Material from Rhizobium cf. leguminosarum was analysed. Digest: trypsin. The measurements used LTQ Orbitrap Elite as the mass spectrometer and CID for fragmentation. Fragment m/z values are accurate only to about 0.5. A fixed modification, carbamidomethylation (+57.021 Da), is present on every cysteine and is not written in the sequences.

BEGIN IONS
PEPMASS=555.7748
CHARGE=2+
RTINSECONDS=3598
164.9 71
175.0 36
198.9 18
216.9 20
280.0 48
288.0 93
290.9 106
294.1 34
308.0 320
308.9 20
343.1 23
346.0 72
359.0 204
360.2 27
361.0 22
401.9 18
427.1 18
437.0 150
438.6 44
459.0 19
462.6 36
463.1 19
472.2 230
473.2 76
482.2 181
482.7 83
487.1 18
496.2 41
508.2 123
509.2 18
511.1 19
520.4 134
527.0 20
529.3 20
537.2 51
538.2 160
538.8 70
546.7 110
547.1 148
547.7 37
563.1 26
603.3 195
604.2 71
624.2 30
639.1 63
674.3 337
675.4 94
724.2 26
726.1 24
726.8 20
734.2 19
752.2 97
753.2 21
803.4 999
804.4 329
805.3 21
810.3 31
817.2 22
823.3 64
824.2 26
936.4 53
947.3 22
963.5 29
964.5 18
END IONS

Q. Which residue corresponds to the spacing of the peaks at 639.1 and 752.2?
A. For a gap of 113.1, the match is leucine or isoleucine (L/I), with residue mass 113.1.

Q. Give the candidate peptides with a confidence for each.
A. FCEAMLAIR - very high

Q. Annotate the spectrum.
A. 175.0 is y1 | 288.0 is y2 | 359.0 is y3 | 472.2 is y4 | 603.3 is y5 | 674.3 is y6 | 803.4 is y7 | 963.5 is y8 | 482.2 is y8++ | 308.0 is b2 | 437.0 is b3 | 508.2 is b4 | 639.1 is b5 | 752.2 is b6 | 823.3 is b7 | 936.4 is b8 | 734.2 is b6-H2O | 280.0 is a2 | 724.2 is a6 | 546.7 is precursor-H2O++ | 360.2 is y3 isotope | 473.2 is y4 isotope | 509.2 is b4 isotope | 604.2 is y5 isotope | 675.4 is y6 isotope | 753.2 is b6 isotope | 804.4 is y7 isotope | 824.2 is b7 isotope | 964.5 is y8 isotope

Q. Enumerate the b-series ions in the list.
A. b2, b3, b4, b5, b6, b7 and b8.

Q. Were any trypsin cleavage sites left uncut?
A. Zero.

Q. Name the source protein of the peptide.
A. Glycine dehydrogenase (decarboxylating) (gcvP, B5ZQP8, Rhizobium leguminosarum), residues 862 to 870 (not unique: other genes encoding it, 1).

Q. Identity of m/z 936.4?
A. The identity of the m/z 936.4 peak is b8: the first 8 residues (FCEAMLAI), charge 1+.